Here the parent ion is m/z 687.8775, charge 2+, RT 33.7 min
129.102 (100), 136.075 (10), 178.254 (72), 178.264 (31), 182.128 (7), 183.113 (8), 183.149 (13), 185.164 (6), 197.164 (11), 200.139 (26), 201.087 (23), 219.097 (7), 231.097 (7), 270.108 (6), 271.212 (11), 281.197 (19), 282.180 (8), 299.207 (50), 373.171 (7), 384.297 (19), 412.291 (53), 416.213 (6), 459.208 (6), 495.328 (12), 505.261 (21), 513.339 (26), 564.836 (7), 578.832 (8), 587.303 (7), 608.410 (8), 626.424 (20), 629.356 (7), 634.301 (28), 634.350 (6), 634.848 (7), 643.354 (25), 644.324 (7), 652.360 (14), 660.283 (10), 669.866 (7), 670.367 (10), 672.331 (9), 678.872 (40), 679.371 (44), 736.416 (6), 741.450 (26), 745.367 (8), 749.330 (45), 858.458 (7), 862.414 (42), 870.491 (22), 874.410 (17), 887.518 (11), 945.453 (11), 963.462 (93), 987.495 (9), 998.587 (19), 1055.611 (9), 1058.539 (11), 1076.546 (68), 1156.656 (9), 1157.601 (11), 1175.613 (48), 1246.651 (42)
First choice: KAVLTIDEKGTEA - 99%
Modifications: none | Chemical formula: C59H103N15O22 | Theoretical neutral mass: 1373.7402 Da | Precursor error: +0.2 ppm | Intensity explained: 71% | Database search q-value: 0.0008 | Protein match: Alpha-1-antitrypsin (SERPINA1, P01009) | Location: 359-371 | Neutral mass: 1373.740 Da | Stretches of unproven order: none
Assigned peaks:
219.097,y2
505.261,y5
634.301,y6
749.330,y7
862.414,y8
963.462,y9
1076.546,y10
1175.613,y11
1246.651,y12
200.139,b2
299.207,b3
412.291,b4
513.339,b5
626.424,b6
741.450,b7
870.491,b8
998.587,b9
1055.611,b10
1156.656,b11
578.832,b11++
643.354,b12++
201.087,y2-H2O
945.453,y9-H2O
1058.539,y10-H2O
1157.601,y11-H2O
182.128,b2-H2O
183.113,b2-NH3
281.197,b3-H2O
282.180,b3-NH3
495.328,b5-H2O
608.410,b6-H2O
634.350,b12-H2O++
271.212,a3
384.297,a4
678.872,prec-H2O++
231.097,int TE
373.171,int DEK
416.213,int EKGT
459.208,int TIDE
634.848,b12-H2O++ isotope
679.371,prec-H2O++ isotope

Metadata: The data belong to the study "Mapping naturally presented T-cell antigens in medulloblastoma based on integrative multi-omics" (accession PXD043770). The origin of the sample is Homo sapiens. Sample details: material: brain tumor tissue; clinical group: medulloblastoma; extract: HLA class II immunoprecipitation (Tü39 and L243). Keep in mind that nobody digested this sample with a protease before measuring it. Spectra were recorded on Orbitrap Fusion Lumos using HCD fragmentation.